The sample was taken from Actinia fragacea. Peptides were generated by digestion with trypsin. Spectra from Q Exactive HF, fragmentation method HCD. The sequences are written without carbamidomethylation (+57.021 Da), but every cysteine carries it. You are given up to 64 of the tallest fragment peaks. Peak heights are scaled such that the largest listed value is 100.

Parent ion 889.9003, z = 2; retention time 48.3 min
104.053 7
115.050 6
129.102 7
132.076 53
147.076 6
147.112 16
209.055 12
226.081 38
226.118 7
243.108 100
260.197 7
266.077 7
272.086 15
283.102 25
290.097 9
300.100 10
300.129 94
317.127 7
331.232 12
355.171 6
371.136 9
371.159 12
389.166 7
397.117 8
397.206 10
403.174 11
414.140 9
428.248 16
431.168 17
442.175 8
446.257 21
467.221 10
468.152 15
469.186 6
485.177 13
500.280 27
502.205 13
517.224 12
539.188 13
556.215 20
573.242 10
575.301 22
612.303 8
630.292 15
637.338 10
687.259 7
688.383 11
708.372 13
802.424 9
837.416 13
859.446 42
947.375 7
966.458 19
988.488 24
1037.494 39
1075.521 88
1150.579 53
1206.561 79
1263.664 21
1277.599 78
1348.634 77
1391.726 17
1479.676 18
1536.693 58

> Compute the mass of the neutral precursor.
From (m/z − 1.00728) × 2 we get 1777.786 Da.

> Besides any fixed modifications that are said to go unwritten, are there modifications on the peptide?
None to report.

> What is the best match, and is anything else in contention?
NQGMAAMSEGNLEDAIK (confident)

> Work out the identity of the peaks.
147.11,y1 +K
260.20,y2 +I
331.23,y3 +A
446.26,y4 +D
575.30,y5 +E
688.38,y6 +L
802.42,y7 +N
859.45,y8 +G
988.49,y9 +E
1075.52,y10 +S
1206.56,y11 +M
1277.60,y12 +A
1348.63,y13 +A
1479.68,y14 +M
1536.69,y15 +G
243.11,b2 +NQ
300.13,b3 +G
431.17,b4 +M
502.21,b5 +A
573.24,b6 +A
129.10,y1-H2O
428.25,y4-H2O
630.29,y12-H2O 2+
226.08,b2-NH3
283.10,b3-NH3
414.14,b4-NH3
485.18,b5-NH3
556.22,b6-NH3
687.26,b7-NH3
403.17,a4
317.13,int. QGM
104.05,M immonium
Further peaks fit a co-eluting peptide: DSSVQILAEEAHPLDR [z=2] - b3 290.10, b4 389.17, y4 500.28, b5 517.22, y5 637.34, y6 708.37, y7 837.42, y8 966.46, y9 1037.49, y10 1150.58, y11 1263.66, y12 1391.73